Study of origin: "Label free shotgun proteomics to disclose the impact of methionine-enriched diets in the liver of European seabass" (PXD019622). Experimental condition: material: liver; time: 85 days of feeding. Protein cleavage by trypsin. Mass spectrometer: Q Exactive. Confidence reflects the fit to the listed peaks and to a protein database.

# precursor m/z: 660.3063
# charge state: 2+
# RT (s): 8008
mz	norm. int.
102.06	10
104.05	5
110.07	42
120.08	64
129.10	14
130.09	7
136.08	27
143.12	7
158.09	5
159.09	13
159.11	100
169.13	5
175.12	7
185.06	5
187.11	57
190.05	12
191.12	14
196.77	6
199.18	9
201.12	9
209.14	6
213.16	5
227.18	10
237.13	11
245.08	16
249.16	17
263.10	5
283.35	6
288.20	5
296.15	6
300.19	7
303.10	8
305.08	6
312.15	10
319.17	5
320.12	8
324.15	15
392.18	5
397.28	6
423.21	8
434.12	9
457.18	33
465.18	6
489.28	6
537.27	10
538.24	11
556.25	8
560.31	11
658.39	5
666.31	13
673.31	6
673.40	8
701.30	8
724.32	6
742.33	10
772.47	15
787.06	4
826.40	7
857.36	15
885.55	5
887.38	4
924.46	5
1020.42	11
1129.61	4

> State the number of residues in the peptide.
10 amino acid residues.

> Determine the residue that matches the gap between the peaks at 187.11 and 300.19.
gap=113.08; residue=leucine or isoleucine (L/I); residue mass=113.08

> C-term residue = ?
D, aspartate.

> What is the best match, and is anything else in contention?
SVIYDWVHWD (high)

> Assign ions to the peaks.
159.11 a2
187.11 b2
110.07 imm H
457.18 y3
136.08 imm Y
324.15 internal-HW
857.36 y6
159.09 imm W
1020.42 y7
237.13 internal-VH
538.24 y4-18
742.33 y5
320.12 y2
556.25 y4
423.21 internal-WVH
300.19 b3
465.18 internal-YDW
296.15 internal-HW-28
724.32 y5-18
209.14 internal-VH-28
392.18 internal-IYD
213.16 internal-VI

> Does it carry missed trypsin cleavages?
None present.

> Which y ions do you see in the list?
y2, y3, y4, y5, y6 and y7.

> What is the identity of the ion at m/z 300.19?
Assignment for m/z 300.19: b3, i.e. the first 3 residues (SVI), charge 1+.

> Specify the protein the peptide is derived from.
1,4-alpha-glucan branching enzyme (gbe1b, A0A8C4IFP1), residues 156 to 165.